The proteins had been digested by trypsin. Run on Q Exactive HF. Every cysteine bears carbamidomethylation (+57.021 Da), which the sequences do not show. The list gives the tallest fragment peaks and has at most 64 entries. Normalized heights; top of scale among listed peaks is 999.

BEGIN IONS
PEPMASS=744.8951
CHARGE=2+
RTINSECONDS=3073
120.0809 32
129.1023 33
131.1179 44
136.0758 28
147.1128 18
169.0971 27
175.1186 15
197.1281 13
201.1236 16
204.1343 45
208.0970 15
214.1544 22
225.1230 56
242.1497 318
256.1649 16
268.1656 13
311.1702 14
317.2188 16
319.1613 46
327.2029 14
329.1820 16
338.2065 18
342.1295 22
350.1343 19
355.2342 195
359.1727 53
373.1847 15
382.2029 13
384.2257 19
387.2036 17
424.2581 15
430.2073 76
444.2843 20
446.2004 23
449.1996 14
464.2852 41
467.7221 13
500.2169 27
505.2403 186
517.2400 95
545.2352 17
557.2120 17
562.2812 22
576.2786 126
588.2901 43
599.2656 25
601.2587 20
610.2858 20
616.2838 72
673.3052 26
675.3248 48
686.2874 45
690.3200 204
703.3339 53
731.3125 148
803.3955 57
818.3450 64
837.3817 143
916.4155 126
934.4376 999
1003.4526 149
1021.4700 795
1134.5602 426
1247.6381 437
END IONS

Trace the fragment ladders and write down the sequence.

A neutral mass of 1487.776 Da follows from the precursor at m/z 744.8951 with charge 2+.

We read the y series from the C-terminus, starting from water plus a proton (19.018):
y1 147.1128: +128.0950 = K
y2 204.1343: +57.0215 = G
y3 319.1613: +115.0270 = possibly D
y4 505.2403: +186.0790 = W
y5 576.2786: +71.0383 = A
y6 690.3200: +114.0414 = N
y7 837.3817: +147.0617 = F
y8 934.4376: +97.0559 = P
y9 1021.4700: +87.0324 = S
y10 1134.5602: +113.0902 = L/I
y11 1247.6381: +113.0779 = L/I
Last y ion to MH+: 241.14 = a gap that may be L/I + Q (this step gives no order)

b series read N-terminus first; origin at a proton (1.007):
b2 242.1497: +241.1424 = a gap that may be L/I + Q (this step gives no order)
b3 355.2342: +113.0845 = L/I

What the steps support is <241.1424>LLSPFNAW<115.0270>GK; they leave the rest open. L is written for L/I.

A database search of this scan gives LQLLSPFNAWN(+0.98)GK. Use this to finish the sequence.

- LQ: calculated 241.143, observed 241.1424
- N(+0.98): calculated 115.027, observed 115.0270
The peptide's calculated mass is 1487.777 Da.

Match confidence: confident, 99%
Ions assigned: y(1) (147.1128) | y(2) (204.1343) | y(3) (319.1613) | y(4) (505.2403) | y(5) (576.2786) | y(6) (690.3200) | y(7) (837.3817) | y(8) (934.4376) | y(8)^2+ (467.7221) | y(9) (1021.4700) | y(10) (1134.5602) | y(11) (1247.6381) | b(2) (242.1497) | b(3) (355.2342) | y(1)-18 (129.1023) | y(9)-18 (1003.4526) | b(2)-17 (225.1230) | b(3)-17 (338.2065) | a(2) (214.1544) | internal-LS (201.1236) | internal-PFN (359.1727) | internal-PFNA (430.2073) | internal-SPFN (446.2004) | internal-PFNAW (616.2838) | internal-PFNAWN(+0.98) (731.3125) | Imm-F (120.0809)